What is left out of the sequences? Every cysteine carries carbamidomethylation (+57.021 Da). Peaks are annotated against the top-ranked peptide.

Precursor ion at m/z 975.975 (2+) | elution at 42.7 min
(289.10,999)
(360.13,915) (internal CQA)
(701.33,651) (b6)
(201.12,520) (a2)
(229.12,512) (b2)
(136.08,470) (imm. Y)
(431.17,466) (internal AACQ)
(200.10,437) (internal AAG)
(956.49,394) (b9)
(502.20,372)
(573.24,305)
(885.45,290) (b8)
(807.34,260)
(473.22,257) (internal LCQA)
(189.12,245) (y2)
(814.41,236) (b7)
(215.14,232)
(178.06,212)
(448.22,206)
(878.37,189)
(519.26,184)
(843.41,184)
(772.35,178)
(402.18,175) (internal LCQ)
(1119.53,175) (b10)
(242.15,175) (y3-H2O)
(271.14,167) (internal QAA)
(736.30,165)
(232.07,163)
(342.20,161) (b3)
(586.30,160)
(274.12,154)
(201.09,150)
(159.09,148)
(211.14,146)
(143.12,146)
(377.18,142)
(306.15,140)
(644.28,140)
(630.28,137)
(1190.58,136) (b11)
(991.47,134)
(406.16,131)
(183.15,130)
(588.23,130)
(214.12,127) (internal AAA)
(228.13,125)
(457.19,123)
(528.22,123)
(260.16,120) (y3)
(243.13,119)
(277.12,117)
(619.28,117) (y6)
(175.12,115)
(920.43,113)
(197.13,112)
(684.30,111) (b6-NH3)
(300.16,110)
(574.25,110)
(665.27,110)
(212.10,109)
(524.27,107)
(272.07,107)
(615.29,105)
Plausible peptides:
1. DILCQALAAYAAACQAAGI 0.99
Chemical formula: C83H135N23O27S2
Bonds covered: 11 of 18
Cleavage: one end was not made by the enzyme
Residues the ladder does not order: D1-I2, C4-A6, C14-A16, G18-I19

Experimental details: Recorded for this sample: organism: Mus musculus; material: feces. Proteins were proteolysed with trypsin. Instrument = Q Exactive.